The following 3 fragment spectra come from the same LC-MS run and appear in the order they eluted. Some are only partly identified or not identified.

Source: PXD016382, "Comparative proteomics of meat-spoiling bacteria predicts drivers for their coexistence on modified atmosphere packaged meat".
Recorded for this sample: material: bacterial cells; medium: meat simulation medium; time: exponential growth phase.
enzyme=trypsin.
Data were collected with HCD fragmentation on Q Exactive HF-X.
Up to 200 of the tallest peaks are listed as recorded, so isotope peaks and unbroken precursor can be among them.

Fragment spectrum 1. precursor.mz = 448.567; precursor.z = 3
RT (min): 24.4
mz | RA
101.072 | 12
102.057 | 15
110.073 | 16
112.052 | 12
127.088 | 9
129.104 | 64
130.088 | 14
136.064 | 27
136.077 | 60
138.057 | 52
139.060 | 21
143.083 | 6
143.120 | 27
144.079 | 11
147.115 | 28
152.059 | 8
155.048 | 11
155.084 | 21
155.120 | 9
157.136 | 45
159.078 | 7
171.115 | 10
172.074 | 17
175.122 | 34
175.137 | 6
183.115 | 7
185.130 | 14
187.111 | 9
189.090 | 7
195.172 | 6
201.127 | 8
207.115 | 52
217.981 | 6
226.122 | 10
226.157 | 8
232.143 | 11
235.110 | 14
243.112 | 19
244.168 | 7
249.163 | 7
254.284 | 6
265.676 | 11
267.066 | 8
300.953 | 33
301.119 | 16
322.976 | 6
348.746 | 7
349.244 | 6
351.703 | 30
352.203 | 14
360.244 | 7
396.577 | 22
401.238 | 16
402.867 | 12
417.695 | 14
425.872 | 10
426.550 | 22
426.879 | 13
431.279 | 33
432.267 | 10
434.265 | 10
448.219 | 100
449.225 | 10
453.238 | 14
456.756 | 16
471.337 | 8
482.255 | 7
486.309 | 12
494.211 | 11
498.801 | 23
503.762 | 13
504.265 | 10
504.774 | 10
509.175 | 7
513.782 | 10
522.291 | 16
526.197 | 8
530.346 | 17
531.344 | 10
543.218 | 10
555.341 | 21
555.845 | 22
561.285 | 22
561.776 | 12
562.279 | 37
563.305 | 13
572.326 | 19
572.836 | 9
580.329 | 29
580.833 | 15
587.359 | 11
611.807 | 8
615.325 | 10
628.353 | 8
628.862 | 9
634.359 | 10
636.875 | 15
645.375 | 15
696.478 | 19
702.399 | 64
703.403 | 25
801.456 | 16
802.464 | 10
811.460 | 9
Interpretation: NGENQVGDVAK[Carbamidomethyl]R
Conf.: moderate
Peak annotations: 175.122 (y1); 360.244 (y2); 431.279 (y3); 530.346 (y4); 265.676 (y4^2); 645.375 (y5); 702.399 (y6); 351.703 (y6^2); 801.456 (y7); 401.238 (y7^2); 522.291 (y9^2); 615.325 (y11^2); 172.074 (b2); 301.119 (b3); 543.218 (b5); 628.353 (y5-NH3); 456.756 (y8-NH3^2); 513.782 (y9-NH3^2); 155.048 (b2-NH3); 526.197 (b5-NH3); 144.079 (a2); 101.072 (Q immonium); 102.057 (E immonium); 352.203 (y6^2 13C); 531.344 (y4 13C); 703.403 (y6 13C); 802.464 (y7 13C)

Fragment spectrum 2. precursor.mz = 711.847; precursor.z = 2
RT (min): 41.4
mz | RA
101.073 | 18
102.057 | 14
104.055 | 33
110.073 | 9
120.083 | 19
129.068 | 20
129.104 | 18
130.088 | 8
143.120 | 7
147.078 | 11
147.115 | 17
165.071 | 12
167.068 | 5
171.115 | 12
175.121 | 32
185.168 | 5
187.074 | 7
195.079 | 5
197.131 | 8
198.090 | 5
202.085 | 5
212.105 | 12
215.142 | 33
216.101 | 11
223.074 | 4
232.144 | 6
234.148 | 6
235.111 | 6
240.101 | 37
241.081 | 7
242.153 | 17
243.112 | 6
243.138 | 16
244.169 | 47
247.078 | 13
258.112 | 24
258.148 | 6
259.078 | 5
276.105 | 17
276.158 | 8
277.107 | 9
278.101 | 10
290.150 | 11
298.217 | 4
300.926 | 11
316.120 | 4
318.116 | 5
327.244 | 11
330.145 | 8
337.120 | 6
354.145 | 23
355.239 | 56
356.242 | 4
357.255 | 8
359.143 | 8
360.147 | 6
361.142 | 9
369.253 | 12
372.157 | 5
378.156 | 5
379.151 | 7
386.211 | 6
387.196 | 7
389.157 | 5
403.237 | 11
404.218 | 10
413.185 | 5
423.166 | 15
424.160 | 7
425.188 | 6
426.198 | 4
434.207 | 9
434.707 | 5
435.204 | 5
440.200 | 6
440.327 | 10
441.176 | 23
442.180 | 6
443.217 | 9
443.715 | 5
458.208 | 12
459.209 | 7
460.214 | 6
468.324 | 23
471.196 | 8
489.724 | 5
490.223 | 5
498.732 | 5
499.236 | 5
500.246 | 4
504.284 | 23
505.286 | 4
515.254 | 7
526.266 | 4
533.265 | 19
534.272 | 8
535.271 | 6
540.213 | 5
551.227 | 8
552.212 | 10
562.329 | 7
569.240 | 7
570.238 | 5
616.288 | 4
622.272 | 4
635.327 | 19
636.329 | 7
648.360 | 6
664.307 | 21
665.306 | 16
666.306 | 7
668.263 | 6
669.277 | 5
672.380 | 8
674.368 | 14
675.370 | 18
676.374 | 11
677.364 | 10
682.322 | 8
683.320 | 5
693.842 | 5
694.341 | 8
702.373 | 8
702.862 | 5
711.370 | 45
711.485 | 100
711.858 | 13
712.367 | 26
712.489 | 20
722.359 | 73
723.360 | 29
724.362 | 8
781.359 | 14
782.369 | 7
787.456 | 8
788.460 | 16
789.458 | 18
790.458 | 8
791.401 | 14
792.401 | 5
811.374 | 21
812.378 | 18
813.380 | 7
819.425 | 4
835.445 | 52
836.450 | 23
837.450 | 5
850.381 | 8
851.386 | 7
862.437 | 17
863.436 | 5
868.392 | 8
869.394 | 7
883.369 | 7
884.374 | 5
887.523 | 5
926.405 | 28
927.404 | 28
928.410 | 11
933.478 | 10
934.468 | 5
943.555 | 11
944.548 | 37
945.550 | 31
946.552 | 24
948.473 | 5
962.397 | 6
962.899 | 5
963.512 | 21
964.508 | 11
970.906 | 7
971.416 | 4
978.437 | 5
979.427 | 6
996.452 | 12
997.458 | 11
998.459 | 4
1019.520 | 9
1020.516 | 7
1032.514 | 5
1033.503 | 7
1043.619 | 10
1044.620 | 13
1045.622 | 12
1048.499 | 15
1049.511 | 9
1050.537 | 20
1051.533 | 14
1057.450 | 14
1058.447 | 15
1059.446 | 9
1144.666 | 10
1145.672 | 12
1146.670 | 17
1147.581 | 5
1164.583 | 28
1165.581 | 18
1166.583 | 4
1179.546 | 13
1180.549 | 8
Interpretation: EQNSQLSMTLDR via the M+1 peak
Conf.: very high
Calculated monoisotopic mass: 1420.6616 Da; Intensity explained: 27%; Backbone bonds with an ion: 10 of 11
Peak annotations: 175.121 (y1); 290.150 (y2); 403.237 (y3); 504.284 (y4); 635.327 (y5); 722.359 (y6); 835.445 (y7); 963.512 (y8); 1050.537 (y9); 1164.583 (y10); 258.112 (b2); 372.157 (b3); 386.211 (y3-NH3); 1033.503 (y9-NH3); 240.101 (b2-H2O); 354.145 (b3-H2O); 441.176 (b4-H2O); 569.240 (b5-H2O); 682.322 (b6-H2O); 102.057 (a1); 330.145 (int QNS); 458.208 (int QNSQ); 101.073 (Q immonium); 104.055 (M immonium); 442.180 (b4-H2O 13C); 459.209 (int QNSQ 13C); 505.286 (y4 13C); 570.238 (b5-H2O 13C); 636.329 (y5 13C); 683.320 (b6-H2O 13C); 723.360 (y6 13C); 724.362 (y6 13C2); 836.450 (y7 13C); 837.450 (y7 13C2); 964.508 (y8 13C); 1051.533 (y9 13C); 1165.581 (y10 13C); 1166.583 (y10 13C2)

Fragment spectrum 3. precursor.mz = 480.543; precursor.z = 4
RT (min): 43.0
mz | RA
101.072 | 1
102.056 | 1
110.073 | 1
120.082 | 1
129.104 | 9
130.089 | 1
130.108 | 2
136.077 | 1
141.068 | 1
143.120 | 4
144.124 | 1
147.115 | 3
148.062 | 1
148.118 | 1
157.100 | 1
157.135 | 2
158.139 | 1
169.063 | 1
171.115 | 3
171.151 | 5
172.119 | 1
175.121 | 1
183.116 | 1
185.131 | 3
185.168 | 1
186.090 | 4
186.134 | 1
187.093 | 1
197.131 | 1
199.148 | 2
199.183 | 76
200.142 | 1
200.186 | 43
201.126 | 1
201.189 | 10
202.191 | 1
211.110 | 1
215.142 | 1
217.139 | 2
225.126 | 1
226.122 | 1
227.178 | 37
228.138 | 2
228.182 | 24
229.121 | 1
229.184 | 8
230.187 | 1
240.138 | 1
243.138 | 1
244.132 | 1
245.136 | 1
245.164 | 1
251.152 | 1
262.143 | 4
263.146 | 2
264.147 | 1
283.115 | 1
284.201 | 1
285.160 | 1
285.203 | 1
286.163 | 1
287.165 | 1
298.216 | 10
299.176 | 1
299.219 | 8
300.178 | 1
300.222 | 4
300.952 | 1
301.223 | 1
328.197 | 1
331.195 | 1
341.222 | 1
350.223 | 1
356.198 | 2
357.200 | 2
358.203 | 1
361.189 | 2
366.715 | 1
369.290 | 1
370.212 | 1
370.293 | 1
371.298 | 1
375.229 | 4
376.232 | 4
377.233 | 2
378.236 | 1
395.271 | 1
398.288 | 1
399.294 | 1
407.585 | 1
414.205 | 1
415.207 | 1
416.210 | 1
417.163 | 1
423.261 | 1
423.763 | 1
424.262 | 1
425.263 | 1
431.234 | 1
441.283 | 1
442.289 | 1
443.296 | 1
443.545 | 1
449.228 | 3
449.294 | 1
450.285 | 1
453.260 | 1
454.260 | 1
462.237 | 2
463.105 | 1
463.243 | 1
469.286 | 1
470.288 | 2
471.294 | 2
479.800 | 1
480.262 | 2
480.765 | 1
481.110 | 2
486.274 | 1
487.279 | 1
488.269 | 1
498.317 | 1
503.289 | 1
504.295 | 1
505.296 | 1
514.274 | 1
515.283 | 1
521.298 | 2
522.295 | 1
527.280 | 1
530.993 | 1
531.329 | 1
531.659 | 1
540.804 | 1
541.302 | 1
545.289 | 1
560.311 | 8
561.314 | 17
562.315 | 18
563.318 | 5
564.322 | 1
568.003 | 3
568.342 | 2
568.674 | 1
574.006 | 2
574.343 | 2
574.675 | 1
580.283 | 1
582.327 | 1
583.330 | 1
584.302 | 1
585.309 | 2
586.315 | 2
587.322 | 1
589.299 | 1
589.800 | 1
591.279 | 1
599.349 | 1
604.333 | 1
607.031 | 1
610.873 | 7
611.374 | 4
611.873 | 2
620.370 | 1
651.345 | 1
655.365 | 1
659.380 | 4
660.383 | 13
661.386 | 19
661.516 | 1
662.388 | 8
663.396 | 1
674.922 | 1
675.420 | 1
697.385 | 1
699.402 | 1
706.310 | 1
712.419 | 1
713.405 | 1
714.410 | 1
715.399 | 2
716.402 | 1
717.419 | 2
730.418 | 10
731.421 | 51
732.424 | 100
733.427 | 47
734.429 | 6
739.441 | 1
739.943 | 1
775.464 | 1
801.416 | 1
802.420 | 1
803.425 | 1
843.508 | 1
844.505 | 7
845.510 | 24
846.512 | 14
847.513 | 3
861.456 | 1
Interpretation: VVELEKPQAIVIPGNRR via the M+1 peak
Conf.: moderate
Peak annotations: 175.121 (y1); 599.349 (y5); 300.178 (y5^2); 712.419 (y6); 498.317 (y9^2); 375.229 (y10^3); 610.873 (y11^2); 407.585 (y11^3); 674.922 (y12^2); 450.285 (y12^3); 739.441 (y13^2); 530.993 (y14^3); 574.006 (y15^3); 607.031 (y16^3); 199.148 (b2); 328.197 (b3); 441.283 (b4); 243.138 (y4-NH3^2); 582.327 (y5-NH3); 423.261 (b4-H2O); 453.260 (b8-H2O^2); 171.151 (a2); 101.072 (Q immonium); 102.056 (E immonium); 424.262 (b4-H2O 13C); 531.329 (y14^3 13C); 531.659 (y14^3 13C2); 574.343 (y15^3 13C); 574.675 (y15^3 13C2); 583.330 (y5-NH3 13C); 611.374 (y11^2 13C); 611.873 (y11^2 13C2); 675.420 (y12^2 13C); 739.943 (y13^2 13C)